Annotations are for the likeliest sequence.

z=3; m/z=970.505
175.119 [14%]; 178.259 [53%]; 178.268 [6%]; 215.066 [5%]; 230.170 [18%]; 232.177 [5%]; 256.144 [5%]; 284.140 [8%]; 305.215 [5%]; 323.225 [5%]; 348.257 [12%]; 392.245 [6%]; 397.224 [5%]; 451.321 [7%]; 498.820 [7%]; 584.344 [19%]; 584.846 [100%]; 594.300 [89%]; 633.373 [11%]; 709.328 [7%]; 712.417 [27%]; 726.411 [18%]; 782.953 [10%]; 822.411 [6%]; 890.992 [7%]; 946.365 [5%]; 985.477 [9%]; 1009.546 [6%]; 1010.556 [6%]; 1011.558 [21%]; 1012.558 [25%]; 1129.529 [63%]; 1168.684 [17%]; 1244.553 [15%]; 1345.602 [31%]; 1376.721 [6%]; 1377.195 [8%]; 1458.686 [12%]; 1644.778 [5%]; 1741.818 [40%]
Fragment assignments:
ion	m/z
y1	175.119
int PW-CO	256.144
int PW	284.140
tag ion	305.215
b1	392.245
int PWL	397.224
b4++	498.820
b6++	584.846
y6	594.300
b7++	633.373
y7	709.328
b8++	726.411
b9++	782.953
y8	822.411
b11++	890.992
y9	985.477
y11	1129.529
b6	1168.684
y12	1244.553
y13	1345.602
y14	1458.686
y15	1644.778
y16	1741.818
Peptide: (tmtpro)-SK(tmtpro)ATGDPWLTDGSYLDGSGFAR
Estimated confidence: very strong
Not ruled out: none
Mods: a TMTpro tag on the N-terminus and a TMTpro tag on K2 | Calculated monoisotopic mass: 2908.4852 Da | Cleavages seen: 13 of 21

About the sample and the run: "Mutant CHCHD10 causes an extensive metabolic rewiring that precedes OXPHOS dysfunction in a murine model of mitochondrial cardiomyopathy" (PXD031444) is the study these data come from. Source organism: Mus musculus. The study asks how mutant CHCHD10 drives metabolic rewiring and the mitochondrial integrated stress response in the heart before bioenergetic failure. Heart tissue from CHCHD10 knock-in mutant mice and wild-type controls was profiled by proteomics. Sample details: material: heart. Digest: trypsin. Mass spectrometer Orbitrap Fusion Lumos, fragmentation HCD.